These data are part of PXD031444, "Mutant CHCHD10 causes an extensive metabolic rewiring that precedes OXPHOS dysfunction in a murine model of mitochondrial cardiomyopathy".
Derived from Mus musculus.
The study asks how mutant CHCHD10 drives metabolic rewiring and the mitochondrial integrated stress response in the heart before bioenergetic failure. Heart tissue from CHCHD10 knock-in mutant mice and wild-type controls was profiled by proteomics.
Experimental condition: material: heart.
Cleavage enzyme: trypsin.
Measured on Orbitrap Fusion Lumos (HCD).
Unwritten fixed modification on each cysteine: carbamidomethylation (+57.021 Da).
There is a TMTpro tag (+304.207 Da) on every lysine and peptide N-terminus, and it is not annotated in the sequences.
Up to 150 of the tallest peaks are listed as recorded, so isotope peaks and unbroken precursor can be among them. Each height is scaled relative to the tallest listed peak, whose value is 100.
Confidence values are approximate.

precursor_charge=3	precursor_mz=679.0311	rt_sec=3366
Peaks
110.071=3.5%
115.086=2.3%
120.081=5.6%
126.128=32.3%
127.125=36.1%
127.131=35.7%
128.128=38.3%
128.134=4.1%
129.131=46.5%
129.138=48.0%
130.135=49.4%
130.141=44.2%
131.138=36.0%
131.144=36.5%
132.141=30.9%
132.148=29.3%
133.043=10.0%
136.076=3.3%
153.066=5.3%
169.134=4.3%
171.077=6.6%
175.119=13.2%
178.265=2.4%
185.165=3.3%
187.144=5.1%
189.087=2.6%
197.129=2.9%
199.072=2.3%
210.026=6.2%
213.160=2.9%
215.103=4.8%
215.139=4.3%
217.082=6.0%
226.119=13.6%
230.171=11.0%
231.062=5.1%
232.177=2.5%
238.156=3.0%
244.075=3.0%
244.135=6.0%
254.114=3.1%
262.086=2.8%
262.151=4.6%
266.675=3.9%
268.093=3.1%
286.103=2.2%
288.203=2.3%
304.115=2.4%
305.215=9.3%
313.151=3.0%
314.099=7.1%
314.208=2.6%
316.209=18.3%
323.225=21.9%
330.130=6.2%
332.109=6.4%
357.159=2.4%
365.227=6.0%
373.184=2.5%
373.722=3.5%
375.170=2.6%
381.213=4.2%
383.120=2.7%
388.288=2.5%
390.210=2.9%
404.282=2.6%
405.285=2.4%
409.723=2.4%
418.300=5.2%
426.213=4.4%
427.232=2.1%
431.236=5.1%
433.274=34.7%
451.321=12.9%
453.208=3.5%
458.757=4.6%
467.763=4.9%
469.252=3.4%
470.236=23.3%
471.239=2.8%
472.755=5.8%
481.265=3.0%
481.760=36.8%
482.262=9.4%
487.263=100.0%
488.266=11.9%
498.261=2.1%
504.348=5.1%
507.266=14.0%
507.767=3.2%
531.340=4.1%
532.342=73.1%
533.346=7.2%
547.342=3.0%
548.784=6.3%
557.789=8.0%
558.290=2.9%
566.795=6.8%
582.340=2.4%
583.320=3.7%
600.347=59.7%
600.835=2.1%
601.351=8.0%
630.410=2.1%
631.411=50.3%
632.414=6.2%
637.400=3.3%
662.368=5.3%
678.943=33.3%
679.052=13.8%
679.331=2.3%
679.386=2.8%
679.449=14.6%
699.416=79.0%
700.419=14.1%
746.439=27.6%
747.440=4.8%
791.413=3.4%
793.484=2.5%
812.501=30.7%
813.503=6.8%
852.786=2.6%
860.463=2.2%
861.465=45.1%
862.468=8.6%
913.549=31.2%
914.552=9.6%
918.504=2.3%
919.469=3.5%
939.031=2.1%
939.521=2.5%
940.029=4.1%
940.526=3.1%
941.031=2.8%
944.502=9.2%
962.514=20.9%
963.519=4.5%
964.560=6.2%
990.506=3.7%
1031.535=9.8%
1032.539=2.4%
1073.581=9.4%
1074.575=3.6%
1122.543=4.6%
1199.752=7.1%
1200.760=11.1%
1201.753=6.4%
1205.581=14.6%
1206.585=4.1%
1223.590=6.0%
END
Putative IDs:
1. QVVDDTCTLVIPQSR, firm, 99%
Modified residues: only the fixed ones
Elemental formula: C80[13C]7H148N22[15N]2O29S
Calculated monoisotopic mass: 2034.0740 Da
Mass error: -1.3 ppm
Bond coverage: 14 of 14
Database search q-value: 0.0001
Protein match: Titin (Ttn, A2ASS6)
Order not shown by the fragments: none
Annotation: 126.13: reporter, 127.13: reporter, 127.13: reporter, 128.13: reporter, 128.13: reporter, 129.13: reporter, 129.14: reporter, 130.14: reporter, 130.14: reporter, 131.14: reporter, 131.14: reporter, 132.14: reporter, 132.15: reporter, 133.04: imm. C(cam), 175.12: y1, 185.17: internal LV-CO, 187.14: internal TL-CO, 189.09: internal DT-CO, 197.13: internal TL-H2O, 199.07: internal DT-H2O, 213.16: internal LV, 215.10: internal VD, 215.14: internal TL, 217.08: internal DT, 226.12: internal PQ, 231.06: internal DD, 244.08: internal TC-H2O, 244.14: y4^2, 262.09: internal TC, 262.15: y2, 305.22: cleaved tag, 313.15: internal PQS, 314.10: internal DDT-H2O, 314.21: internal TLV, 330.13: internal VDD, 332.11: internal DDT, 357.16: internal CTL-H2O, 373.18: y3-NH3, 375.17: internal CTL, 390.21: y3, 433.27: b1, 469.25: y4-H2O, 470.24: y4-NH3, 471.24: y4-NH3 isotope, 487.26: y4, 488.27: y4 isotope, 504.35: a2, 532.34: b2, 533.35: b2 isotope, 582.34: y5-H2O, 583.32: y5-NH3, 600.35: y5, 601.35: y5 isotope, 631.41: b3, 632.41: b3 isotope, 699.42: y6, 700.42: y6 isotope, 746.44: b4, 747.44: b4 isotope, 812.50: y7, 813.50: y7 isotope, 861.47: b5, 862.47: b5 isotope, 913.55: y8, 914.55: y8 isotope, 944.50: b6-H2O, 962.51: b6, 963.52: b6 isotope, 1073.58: y9, 1074.58: y9 isotope, 1122.54: b7, 1205.58: b8-H2O, 1206.59: b8-H2O isotope, 1223.59: b8